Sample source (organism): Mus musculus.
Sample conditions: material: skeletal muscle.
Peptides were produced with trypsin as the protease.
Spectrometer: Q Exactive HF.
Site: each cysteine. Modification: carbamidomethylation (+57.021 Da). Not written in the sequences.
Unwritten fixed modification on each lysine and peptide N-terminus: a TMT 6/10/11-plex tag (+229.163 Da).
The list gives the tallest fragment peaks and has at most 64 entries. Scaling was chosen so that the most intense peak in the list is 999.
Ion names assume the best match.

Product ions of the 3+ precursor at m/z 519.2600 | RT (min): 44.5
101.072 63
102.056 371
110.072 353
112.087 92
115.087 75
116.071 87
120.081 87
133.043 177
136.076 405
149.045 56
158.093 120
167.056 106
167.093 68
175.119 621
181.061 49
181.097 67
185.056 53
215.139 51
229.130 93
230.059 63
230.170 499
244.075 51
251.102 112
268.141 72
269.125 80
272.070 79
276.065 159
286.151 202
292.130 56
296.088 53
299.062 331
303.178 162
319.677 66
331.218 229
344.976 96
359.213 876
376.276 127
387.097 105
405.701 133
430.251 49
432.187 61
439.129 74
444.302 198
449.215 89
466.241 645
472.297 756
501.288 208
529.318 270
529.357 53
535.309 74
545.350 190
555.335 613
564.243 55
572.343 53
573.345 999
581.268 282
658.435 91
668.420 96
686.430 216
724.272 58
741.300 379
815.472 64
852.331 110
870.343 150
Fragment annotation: 175.119 is y1, 303.178 is y2, 466.241 is y3, 581.268 is y4, 741.300 is y5, 870.343 is y6, 359.213 is b1, 472.297 is b2, 573.345 is b3, 686.430 is b4, 815.472 is b5, 158.093 is y1-NH3, 286.151 is y2-NH3, 449.215 is y3-NH3, 564.243 is y4-NH3, 724.272 is y5-NH3, 852.331 is y6-H2O, 555.335 is b3-H2O, 668.420 is b4-H2O, 331.218 is a1, 444.302 is a2, 545.350 is a3, 658.435 is a4, 215.139 is LT internal, 276.065 is CD internal, 292.130 is YQ internal, 439.129 is CDY internal, 101.072 is immonium Q, 102.056 is immonium E, 112.087 is immonium R-NH3, 133.043 is immonium C(cam), 136.076 is immonium Y, 230.170 is tag ion
First choice: ELTLECDYQR - 99%
PTMs: only the fixed ones | Theoretical neutral mass: 1554.7551 Da | Mass error: +2.0 ppm | Bonds covered: 9 of 9 | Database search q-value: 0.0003 | Source protein: Atypical kinase COQ8A, mitochondrial (Coq8a, Q60936) | Location: 398-407 | Taxon: Mus musculus | Observed mass: 1554.758 Da